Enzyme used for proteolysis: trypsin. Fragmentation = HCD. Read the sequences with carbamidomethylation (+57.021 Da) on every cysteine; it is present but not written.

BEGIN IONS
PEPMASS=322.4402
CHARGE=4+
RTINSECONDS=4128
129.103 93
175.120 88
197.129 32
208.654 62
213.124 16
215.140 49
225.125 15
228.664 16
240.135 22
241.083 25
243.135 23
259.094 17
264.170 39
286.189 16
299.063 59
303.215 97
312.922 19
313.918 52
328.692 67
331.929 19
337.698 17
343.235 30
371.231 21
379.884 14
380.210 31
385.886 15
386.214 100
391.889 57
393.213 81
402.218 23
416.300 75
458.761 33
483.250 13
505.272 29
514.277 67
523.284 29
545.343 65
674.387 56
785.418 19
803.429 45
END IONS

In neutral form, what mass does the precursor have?
(m/z − 1.00728) × 4 = 1285.732 Da.

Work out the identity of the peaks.
175.120 -> y1 +R; 303.215 -> y2 +K; 416.300 -> y3 +L; 208.654 -> y3^2; 545.343 -> y4 +E; 674.387 -> y5 +E; 337.698 -> y5^2; 803.429 -> y6 +E; 402.218 -> y6^2; 458.761 -> y7^2 +L; 523.284 -> y8^2 +E; 391.889 -> y9^3 +K; 371.231 -> b3 +IKE; 286.189 -> y2-NH3; 264.170 -> y4-H2O^2; 328.692 -> y5-H2O^2; 785.418 -> y6-H2O; 393.213 -> y6-H2O^2; 514.277 -> y8-H2O^2; 343.235 -> a3; 215.140 -> internal EL-CO; 225.125 -> internal EL-H2O; 241.083 -> internal EE-H2O; 243.135 -> internal EL; 259.094 -> internal EE

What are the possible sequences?
IKELEEELKR (confident, 99%)

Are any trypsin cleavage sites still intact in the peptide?
Yes: after K2 and K9 (2 in all).